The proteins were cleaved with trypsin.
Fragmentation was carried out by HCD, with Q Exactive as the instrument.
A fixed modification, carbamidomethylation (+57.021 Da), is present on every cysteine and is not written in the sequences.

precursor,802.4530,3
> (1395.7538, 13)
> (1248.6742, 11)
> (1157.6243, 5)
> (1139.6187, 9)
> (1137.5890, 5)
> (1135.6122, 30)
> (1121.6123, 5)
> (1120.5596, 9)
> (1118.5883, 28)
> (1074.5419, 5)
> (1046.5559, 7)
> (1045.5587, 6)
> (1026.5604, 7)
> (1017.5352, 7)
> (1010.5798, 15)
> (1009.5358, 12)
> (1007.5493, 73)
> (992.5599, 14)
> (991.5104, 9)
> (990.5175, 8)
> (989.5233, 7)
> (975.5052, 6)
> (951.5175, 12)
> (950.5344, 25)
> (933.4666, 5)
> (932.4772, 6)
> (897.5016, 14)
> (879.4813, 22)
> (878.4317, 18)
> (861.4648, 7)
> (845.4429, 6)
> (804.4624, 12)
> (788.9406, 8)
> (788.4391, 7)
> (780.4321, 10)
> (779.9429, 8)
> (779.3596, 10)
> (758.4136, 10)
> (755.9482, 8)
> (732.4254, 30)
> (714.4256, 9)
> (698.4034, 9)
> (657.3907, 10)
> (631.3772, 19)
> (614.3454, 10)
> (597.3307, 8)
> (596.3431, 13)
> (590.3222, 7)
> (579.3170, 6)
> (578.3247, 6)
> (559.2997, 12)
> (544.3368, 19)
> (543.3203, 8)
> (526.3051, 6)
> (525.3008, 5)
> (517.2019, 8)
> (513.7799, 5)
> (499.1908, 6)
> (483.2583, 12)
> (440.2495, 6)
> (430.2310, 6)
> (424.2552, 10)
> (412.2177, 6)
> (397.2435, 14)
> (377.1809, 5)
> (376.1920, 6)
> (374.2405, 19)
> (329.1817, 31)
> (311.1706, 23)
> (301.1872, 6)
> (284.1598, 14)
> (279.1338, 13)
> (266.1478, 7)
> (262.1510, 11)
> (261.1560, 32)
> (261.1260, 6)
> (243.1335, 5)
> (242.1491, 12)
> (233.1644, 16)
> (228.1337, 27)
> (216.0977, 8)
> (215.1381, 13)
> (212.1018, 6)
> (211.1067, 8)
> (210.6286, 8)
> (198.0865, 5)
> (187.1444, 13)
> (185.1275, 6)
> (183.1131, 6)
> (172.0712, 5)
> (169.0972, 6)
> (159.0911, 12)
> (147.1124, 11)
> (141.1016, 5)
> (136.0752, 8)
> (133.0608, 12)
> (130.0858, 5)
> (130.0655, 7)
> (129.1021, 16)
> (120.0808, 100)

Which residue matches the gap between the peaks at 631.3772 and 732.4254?
Delta = 101.0482; match: threonine (T) (residue mass 101.0477).

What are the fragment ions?
mz,ion
120.0808,imm(F)
129.1021,y1-18
130.0858,y1-17
141.1016,int(AP-28)
147.1124,y1
169.0972,int(AP)
187.1444,int(TI-28)
198.0865,int(NT-18)
211.1067,b2-17
215.1381,int(TI)
216.0977,int(NT)
228.1337,b2
242.1491,int(IQ)
261.1560,y2
266.1478,int(PSV-18)
284.1598,int(PSV)
301.1872,a3
311.1706,b3-18
329.1817,b3
374.2405,y3
377.1809,int(GFAT)
397.2435,int(PSVI)
424.2552,b4-18
430.2310,int(NTIT)
525.3008,b5-18
543.3203,b5
544.3368,y5
559.2997,y11-18^2+
596.3431,b6-18
597.3307,b6-17
614.3454,b6
631.3772,y6
714.4256,y7-18
732.4254,y7
780.4321,b8-18
804.4624,y15^2+
879.4813,b9-18
897.5016,b9
950.5344,y9
989.5233,y10-18
990.5175,y10-17
992.5599,b10-18
1007.5493,y10
1010.5798,b10
1118.5883,y11-17
1135.6122,y11
1248.6742,y12
1395.7538,y13

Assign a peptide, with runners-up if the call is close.
LNTITAPSVIFIQGFATSGLLNK
Estimated confidence: near certain, 99%

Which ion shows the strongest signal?
m/z 120.0808 represents imm(F), namely the immonium ion of phenylalanine.